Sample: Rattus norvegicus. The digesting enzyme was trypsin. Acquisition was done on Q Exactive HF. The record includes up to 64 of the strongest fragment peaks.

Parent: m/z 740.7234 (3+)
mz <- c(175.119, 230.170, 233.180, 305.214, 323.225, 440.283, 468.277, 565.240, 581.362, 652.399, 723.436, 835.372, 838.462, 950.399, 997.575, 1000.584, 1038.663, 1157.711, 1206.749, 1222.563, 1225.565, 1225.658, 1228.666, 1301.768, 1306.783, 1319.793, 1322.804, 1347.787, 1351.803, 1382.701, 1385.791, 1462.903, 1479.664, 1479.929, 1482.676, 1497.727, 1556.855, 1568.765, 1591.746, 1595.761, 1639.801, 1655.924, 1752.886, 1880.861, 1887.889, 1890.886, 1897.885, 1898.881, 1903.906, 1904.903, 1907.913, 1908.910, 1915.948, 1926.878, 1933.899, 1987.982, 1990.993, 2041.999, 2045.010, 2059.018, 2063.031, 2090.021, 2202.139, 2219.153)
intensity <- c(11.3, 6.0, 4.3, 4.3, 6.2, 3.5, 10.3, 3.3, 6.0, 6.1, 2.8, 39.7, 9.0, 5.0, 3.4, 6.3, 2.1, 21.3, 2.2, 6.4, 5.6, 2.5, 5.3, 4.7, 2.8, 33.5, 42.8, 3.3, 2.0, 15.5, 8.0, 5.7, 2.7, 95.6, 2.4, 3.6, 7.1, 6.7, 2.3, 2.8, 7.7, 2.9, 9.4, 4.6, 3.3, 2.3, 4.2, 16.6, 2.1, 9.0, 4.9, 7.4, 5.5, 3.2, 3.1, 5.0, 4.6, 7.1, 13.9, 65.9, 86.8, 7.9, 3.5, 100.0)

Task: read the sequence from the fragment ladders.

The precursor ion at m/z 740.7234 carries charge 3+, so its neutral mass is 2219.148 Da.

y series, C-terminal residue first, counted from water plus a proton (19.018):
y1 175.119: +156.101 = R
y? 565.240: +390.121 = a stretch of undetermined residues
y? 835.372: +270.132 = possibly N + R (order not shown)
y? 950.399: +115.027 = D
y? 1382.701: +432.302 = K(+304.21)
y? 1497.727: +115.026 = D
y? 1568.765: +71.038 = A
y? 1639.801: +71.036 = A
y? 1752.886: +113.085 = L/I
From the last y ion to the whole peptide (MH+): 467.27 = Y with the terminal +304.21

b-ion ladder, read starting at the N-terminus, from a single proton (1.007):
b1 468.277: +467.270 = Y with the terminal +304.21
b2 581.362: +113.085 = L/I
b3 652.399: +71.037 = A
b4 723.436: +71.037 = A
b5 838.462: +115.026 = D
b7 1385.791: +547.329 = possibly D + K(+304.21) (order not shown)
b9 1556.855: +171.064 = possibly G + N (order not shown)
b10 1655.924: +99.069 = V

Result: (+304.21)-YLAADK(+304.21)D[171.064 Da]V[390.121 Da]R, incomplete where a mass is shown. L stands for leucine or isoleucine, which have the same mass.

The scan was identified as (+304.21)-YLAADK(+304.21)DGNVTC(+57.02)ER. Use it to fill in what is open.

171.064: GN, 171.064 by calculation
390.121: TC(+57.02)E, 390.121 by calculation
The peptide's calculated mass is 2219.150 Da.

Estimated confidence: 0.99
Fragment ions: y7 (835.372), y9 (1382.701), y1 (175.119), b1 (468.277), y13 (1752.886), b5 (838.462), b7 (1385.791), y12 (1639.801), b9 (1556.855), y11 (1568.765), b3 (652.399), b2 (581.362), y8 (950.399), tag ion (305.214), y10 (1497.727), a1 (440.283), y4 (565.240), b10 (1655.924), b4 (723.436)